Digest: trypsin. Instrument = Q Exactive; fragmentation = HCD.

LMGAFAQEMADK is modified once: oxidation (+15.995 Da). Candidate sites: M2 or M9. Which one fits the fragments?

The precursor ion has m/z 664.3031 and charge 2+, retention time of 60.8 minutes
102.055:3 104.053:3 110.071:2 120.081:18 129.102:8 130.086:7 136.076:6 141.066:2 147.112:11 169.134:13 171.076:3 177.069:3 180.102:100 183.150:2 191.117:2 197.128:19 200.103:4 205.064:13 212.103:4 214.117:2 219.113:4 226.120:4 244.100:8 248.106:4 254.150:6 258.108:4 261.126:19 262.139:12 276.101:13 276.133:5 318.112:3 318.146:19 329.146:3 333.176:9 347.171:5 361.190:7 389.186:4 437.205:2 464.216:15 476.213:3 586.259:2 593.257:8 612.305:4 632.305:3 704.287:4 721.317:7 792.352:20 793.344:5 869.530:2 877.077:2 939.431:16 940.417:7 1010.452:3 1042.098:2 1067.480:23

Agreement with b2 at 261.126, y7 at 792.352 and y10 at 1067.480 is found for M2 but not for M9. The site of modification is M2; the peptide is LM(ox)GAFAQEMADK.

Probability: 99%
Labelled peaks: y1 +K (147.112), y2 +D (262.139), y3 +A (333.176), y4 +M (464.216), y5 +E (593.257), y6 +Q (721.317), y7 +A (792.352), y8 +F (939.431), y9 +A (1010.452), y10 +G (1067.480), b2 +LM(ox) (261.126), b3 +G (318.146), b4 +A (389.186), y1-18 (129.102), y1-17 (130.086), y6-17 (704.287), b2-64 (197.128), b3-64 (254.150), a4 (361.190), p-64^2+ (632.305), int M(ox)G-28 (177.069), int AF-28 (191.117), int AQ (200.103), int M(ox)G (205.064), int AF (219.113), int QE (258.108), int M(ox)GA (276.101), int GAF (276.133), int MAD (318.112), int AQE (329.146), int FAQ (347.171), int FAQE (476.213), immonium E (102.055), immonium M (104.053), immonium F (120.081)